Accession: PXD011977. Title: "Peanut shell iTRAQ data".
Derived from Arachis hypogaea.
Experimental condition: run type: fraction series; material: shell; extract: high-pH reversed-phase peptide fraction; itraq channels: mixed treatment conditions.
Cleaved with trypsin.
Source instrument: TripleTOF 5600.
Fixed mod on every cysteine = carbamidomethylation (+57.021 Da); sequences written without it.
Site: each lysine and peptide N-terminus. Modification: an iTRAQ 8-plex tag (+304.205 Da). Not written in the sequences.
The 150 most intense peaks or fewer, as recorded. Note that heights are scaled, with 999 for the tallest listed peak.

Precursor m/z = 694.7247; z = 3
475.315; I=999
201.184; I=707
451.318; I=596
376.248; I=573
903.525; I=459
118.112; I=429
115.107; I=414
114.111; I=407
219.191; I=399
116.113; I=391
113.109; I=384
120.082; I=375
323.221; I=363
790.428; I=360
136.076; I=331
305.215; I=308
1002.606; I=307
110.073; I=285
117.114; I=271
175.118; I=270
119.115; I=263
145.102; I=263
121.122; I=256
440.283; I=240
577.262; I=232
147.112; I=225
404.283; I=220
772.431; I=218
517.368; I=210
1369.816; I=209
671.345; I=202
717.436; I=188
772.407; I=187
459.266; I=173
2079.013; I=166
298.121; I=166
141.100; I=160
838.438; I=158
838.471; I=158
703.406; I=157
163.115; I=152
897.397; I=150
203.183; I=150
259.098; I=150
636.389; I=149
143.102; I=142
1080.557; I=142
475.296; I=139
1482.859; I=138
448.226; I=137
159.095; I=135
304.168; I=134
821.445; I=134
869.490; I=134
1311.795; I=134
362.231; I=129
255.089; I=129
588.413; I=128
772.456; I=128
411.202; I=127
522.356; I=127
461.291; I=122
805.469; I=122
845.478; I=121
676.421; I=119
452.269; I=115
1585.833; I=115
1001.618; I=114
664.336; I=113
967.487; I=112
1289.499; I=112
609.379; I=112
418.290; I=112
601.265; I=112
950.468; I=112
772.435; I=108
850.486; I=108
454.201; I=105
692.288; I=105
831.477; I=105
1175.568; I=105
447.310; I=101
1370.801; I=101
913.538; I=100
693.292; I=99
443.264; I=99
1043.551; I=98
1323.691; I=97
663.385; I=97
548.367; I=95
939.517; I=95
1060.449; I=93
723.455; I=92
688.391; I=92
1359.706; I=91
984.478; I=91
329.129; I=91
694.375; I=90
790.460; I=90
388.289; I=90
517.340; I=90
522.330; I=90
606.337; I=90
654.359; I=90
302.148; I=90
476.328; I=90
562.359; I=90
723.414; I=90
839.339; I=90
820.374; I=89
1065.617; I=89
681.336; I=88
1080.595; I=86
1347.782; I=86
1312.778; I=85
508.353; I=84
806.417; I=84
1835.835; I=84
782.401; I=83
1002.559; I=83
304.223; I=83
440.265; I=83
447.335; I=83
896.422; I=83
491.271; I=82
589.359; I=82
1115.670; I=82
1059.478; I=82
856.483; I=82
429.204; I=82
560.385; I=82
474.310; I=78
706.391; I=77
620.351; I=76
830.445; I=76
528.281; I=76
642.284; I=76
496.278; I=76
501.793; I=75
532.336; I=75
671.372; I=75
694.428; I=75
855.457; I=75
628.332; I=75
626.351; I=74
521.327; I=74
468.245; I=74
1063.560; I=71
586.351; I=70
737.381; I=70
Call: AVPMSLVLEDSNAK
Confidence: secure
Modified residues: only the fixed ones | Bonds covered: 12 of 13 | Order taken from the database: P3-M4
Peak identities: 475.315 (b2), 451.318 (y1), 376.248 (b1), 903.525 (b6), 118.112 (reporter), 115.107 (reporter), 114.111 (reporter), 116.113 (reporter), 113.109 (reporter), 790.428 (b5), 1002.606 (b7), 117.114 (reporter), 119.115 (reporter), 121.122 (reporter), 838.471 (y5), 703.406 (b4), 636.389 (y3), 821.445 (y5-NH3), 522.356 (y2), 967.487 (y6), 950.468 (y6-NH3), 772.435 (b5-H2O), 723.414 (y4), 1080.595 (y7), 1115.670 (b8), 706.391 (y4-NH3), 528.281 (int(PMSLV)), 1063.560 (y7-NH3)